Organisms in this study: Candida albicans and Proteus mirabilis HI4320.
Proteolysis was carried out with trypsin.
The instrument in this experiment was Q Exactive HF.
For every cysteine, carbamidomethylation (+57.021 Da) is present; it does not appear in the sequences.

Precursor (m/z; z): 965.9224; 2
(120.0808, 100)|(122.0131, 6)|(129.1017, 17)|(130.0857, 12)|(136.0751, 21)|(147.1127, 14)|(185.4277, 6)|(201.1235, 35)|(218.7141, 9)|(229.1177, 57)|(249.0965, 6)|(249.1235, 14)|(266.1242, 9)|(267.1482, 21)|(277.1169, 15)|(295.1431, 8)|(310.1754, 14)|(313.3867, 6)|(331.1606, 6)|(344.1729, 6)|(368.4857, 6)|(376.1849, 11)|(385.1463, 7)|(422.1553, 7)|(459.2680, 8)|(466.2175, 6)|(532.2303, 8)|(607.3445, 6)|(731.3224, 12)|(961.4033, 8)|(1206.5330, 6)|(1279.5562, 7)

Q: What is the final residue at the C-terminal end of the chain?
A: Lysine [K].

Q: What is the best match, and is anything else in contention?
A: VEFFEGNFTEYEEYK (almost certain)

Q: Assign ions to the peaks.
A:
immonium F: 120.08
b2: 229.12
a2: 201.12
immonium Y: 136.08
FF-CO internal: 267.15
y1-H2O: 129.10
EF internal: 277.12
y2: 310.18
FT internal: 249.12
y1: 147.11
y5: 731.32
y1-NH3: 130.09
b3: 376.18
y7: 961.40
FF internal: 295.14
y10: 1279.56
EYE internal: 422.16

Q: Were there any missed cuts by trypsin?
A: No site was missed.